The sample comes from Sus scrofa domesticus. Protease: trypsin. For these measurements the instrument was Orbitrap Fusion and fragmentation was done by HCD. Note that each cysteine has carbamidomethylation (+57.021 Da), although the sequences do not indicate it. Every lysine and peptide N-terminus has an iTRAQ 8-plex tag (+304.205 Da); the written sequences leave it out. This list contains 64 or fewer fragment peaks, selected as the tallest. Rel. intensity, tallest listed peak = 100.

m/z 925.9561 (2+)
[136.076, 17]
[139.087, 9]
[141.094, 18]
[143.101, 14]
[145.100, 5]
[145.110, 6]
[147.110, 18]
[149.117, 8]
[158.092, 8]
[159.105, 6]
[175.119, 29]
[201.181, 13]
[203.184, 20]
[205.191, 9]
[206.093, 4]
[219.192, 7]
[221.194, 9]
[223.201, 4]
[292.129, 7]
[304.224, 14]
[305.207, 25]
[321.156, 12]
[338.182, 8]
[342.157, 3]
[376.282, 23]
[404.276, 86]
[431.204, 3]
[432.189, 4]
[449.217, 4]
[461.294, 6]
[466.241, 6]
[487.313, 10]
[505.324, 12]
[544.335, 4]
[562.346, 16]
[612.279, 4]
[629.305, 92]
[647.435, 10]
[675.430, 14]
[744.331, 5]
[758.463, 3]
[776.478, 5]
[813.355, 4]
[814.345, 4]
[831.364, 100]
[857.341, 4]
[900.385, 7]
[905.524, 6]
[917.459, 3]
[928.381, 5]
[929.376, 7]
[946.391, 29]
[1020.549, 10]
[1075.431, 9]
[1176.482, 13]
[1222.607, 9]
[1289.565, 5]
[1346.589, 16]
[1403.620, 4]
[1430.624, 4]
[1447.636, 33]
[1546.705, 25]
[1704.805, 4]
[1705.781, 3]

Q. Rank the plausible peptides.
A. VTGLTEN(+0.98)SDYQYR (secure)

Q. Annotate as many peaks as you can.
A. [(136.076, "immonium Y"), (158.092, "y1-NH3"), (175.119, "y1"), (292.129, "internal-YQ"), (321.156, "y2-NH3"), (338.182, "y2"), (376.282, "a1"), (404.276, "b1"), (449.217, "y3-NH3"), (466.241, "y3"), (487.313, "b2-H2O"), (505.324, "b2"), (544.335, "b3-H2O"), (562.346, "b3"), (612.279, "y4-NH3"), (629.305, "y4"), (647.435, "a4"), (675.430, "b4"), (744.331, "y5"), (758.463, "b5-H2O"), (776.478, "b5"), (813.355, "y6-H2O"), (814.345, "y6-NH3"), (831.364, "y6"), (905.524, "b6"), (928.381, "y7-H2O"), (946.391, "y7"), (1020.549, "b7"), (1075.431, "y8"), (1176.482, "y9"), (1222.607, "b9"), (1289.565, "y10"), (1346.589, "y11"), (1447.636, "y12")]

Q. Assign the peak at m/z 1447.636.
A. m/z 1447.636 is labelled y12, which refers to the last 12 residues (TGLTENSDYQYR), charge 1+.

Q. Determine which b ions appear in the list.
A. b1, b2, b3, b4, b5, b6, b7 and b9.

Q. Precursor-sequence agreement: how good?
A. A theoretical m/z of 925.9573 puts the error at -1.3 ppm.